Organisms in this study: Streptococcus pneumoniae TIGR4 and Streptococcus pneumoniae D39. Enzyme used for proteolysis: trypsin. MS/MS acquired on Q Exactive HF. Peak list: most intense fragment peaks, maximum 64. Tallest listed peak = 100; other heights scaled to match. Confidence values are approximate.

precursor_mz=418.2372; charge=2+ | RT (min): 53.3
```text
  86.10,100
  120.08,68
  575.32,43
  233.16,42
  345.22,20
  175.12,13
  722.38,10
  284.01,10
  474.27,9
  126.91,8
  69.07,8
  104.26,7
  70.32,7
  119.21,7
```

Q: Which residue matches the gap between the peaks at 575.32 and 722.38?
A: The step is 147.06; phenylalanine (F) has residue mass 147.07 and matches it.

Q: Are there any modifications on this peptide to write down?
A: No reportable modification.

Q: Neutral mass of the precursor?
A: 834.460 Da, the result of (m/z minus 1.00728) times 2.

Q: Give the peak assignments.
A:
86.10	immonium L/I
120.08	immonium F
175.12	y1
233.16	a2
345.22	y3
474.27	y4
575.32	y5
722.38	y6

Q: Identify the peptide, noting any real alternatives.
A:
* IFTELGR [secure, 99%]

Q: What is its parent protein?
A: Diaminopimelate decarboxylase (lysA, A0A0H2ZPJ5, Streptococcus pneumoniae), residues 268 to 274.

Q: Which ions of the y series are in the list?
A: y1, y3, y4, y5 and y6.